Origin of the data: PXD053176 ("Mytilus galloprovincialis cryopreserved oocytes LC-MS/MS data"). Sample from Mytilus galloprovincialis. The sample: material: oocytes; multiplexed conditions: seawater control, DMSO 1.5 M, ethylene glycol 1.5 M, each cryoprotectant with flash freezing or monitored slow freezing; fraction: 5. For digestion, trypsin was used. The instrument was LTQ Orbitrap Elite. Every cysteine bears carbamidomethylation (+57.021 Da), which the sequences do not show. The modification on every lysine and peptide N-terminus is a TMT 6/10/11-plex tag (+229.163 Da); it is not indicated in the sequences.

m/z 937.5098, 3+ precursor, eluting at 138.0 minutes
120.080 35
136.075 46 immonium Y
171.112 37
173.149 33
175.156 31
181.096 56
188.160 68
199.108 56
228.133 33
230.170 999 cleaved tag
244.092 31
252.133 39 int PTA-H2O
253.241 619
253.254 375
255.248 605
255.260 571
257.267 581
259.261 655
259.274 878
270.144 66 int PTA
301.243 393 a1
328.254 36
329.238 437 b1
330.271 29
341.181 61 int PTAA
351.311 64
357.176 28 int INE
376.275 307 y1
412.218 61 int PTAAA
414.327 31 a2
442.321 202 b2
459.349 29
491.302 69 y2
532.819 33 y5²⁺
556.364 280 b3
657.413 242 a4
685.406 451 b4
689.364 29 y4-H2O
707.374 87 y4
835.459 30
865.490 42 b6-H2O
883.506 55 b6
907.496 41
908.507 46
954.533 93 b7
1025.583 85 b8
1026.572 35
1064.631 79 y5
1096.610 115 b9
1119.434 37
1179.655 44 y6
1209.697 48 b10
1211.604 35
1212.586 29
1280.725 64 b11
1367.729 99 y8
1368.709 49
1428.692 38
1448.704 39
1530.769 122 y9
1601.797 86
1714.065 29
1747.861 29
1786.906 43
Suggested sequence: VINEPTAAALAYGMDKSEDK [very high, 99%]
Mods: only the fixed ones | Formula: C115[13C]12H207N26[15N]3O39S | Precursor mass error: -2.3 ppm | Intensity explained: 47% | Backbone bonds with an ion: 16 of 19 | Neutral mass: 2809.508 Da